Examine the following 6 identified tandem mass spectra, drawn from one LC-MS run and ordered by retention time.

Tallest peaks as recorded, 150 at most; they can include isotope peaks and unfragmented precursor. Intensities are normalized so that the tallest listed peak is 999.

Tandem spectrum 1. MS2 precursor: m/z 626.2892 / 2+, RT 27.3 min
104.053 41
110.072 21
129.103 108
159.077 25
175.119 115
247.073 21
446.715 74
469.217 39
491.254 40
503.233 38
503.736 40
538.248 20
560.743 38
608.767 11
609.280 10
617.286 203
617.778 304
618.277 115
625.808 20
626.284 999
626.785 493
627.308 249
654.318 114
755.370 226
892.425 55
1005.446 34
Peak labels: Imm-H 110.072, b2 159.077, y1 175.119, y7++ 446.715, y4 491.254, y8++ 503.736, y9-H2O++ 538.248, parent-H2O++ 617.286, parent-NH3++ 617.778, parent-NH3++ M+1 618.277, parent++ 626.284, parent++ M+1 626.785, y5 654.318, y6 755.370, y7 892.425
What it could be:
* SASNHTYSTQR	high
Protein: Uncharacterized protein (PP_4115, Q88FI1)

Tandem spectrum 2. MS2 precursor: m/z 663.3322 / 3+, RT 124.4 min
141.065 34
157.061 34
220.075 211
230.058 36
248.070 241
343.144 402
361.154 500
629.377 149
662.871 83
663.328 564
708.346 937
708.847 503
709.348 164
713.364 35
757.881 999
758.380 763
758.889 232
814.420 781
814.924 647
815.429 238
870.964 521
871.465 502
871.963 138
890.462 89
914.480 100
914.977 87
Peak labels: a2 220.075, b2-H2O 230.058, b2 248.070, b3-H2O 343.144, b3 361.154, y6 629.377, parent+++ 663.328, y13++ 708.346, y13++ M+1 708.847, y13++ M+2 709.348, y14++ 757.881, y14++ M+1 758.380, y15++ 814.420, y15++ M+1 814.924, y15++ M+2 815.429, y16++ 870.964, y16++ M+1 871.465, y16++ M+2 871.963, y17++ 914.480, y17++ M+1 914.977
What it could be:
* C[Carbamidomethyl]SLLVGEREAEDVQAVGR	fairly high
Protein: Heme iron utilization protein (PP_1358, Q88N58)

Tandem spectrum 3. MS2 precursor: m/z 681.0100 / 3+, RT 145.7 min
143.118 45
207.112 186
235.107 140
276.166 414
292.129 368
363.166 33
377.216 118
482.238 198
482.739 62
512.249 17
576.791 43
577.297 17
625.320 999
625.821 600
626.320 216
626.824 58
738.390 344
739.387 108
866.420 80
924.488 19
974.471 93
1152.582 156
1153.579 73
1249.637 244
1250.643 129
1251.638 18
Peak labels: a2 207.112, b2 235.107, y2 276.166, b3 292.129, y10++ 576.791, y10++ M+1 577.297, y11++ 625.320, y11++ M+1 625.821, y11++ M+2 626.320, y11++ M+3 626.824, y6 738.390, y6 M+1 739.387, y8 924.488, y10 1152.582, y10 M+1 1153.579, y11 1249.637, y11 M+1 1250.643, y11 M+2 1251.638
What it could be:
* AYGIASTGAPPMSVPHLDTR	fairly high
Protein: Probable malate:quinone oxidoreductase 2 (mqo2, Q88NF9)

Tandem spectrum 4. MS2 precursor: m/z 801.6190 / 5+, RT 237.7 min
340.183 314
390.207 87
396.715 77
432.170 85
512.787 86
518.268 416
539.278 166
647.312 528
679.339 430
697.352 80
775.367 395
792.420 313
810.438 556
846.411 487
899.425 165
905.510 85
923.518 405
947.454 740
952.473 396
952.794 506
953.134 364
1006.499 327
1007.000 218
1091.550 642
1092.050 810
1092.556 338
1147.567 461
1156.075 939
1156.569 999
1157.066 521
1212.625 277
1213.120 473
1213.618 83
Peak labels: y3 390.207, internal TSNE 432.170, y4 518.268, internal PEIAQ 539.278, y5 647.312, y6 775.367, y7 846.411, y16++ 899.425, b9-H2O 905.510, b9 923.518, y8 947.454, y26+++ 952.473, y18++ 1006.499, y18++ M+1 1007.000, y20++ 1091.550, y20++ M+1 1092.050, y20++ M+2 1092.556, y10 1147.567, y21++ 1156.075, y21++ M+1 1156.569, y21++ M+2 1157.066, y22++ 1212.625, y22++ M+1 1213.120, y22++ M+2 1213.618
What it could be:
* LLPEIAQGTLITSNEIEGLTLHAGHFTSLTAQEQTNR	fairly high
Protein: Basic-amino-acid specific porin OprD (oprD, Q88NK1)

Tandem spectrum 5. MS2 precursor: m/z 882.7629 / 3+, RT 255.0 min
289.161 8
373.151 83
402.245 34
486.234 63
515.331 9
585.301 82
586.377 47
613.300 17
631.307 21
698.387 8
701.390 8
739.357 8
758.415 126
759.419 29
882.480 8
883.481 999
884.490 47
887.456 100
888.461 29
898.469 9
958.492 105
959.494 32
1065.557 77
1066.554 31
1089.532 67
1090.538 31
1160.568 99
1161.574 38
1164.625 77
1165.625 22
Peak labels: y2 289.161, b3 373.151, y3 402.245, b4 486.234, y4 515.331, b5 585.301, b6 698.387, y6 701.390, y7 758.415, y7 M+1 759.419, y8 887.456, y8 M+1 888.461, y9 958.492, y9 M+1 959.494, y10 1089.532, y10 M+1 1090.538, y11 1160.568, y11 M+1 1161.574
What it could be:
* ADWLVLDGQDPYIAMAEGDAILNR	high
Protein: Formimidoylglutamate deiminase (hutF, Q88CZ3)

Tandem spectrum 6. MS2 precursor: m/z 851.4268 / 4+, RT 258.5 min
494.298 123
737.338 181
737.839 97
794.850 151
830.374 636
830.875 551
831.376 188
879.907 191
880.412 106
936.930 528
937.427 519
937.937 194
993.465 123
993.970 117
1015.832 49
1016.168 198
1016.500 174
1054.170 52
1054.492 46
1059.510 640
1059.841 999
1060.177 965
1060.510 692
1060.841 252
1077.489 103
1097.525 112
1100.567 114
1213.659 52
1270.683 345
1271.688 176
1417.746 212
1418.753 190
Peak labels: y4 494.298, y13++ 737.338, y13++ M+1 737.839, y14++ 794.850, y15++ 830.374, y15++ M+1 830.875, y15++ M+2 831.376, y16++ 879.907, y16++ M+1 880.412, y17++ 936.930, y17++ M+1 937.427, y18++ 993.465, y18++ M+1 993.970, y28+++ 1015.832, y29+++ 1059.510, y29+++ M+1 1059.841, y29+++ M+2 1060.177, y29+++ M+3 1060.510, y9 1077.489, b10 1100.567, b11 1213.659, b12 1270.683, b12 M+1 1271.688, b13 1417.746, b13 M+1 1418.753
What it could be:
* LLMDTLRAEGLGFLNVADSATHHEMADLYAK	fairly high
Protein: Ribonucleoside-diphosphate reductase (nrdA, Q88NM8)

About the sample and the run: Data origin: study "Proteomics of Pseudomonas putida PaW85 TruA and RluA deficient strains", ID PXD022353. The sample under study is from Pseudomonas putida KT2440. The digesting enzyme was trypsin. Acquisition instrument: LTQ Orbitrap XL.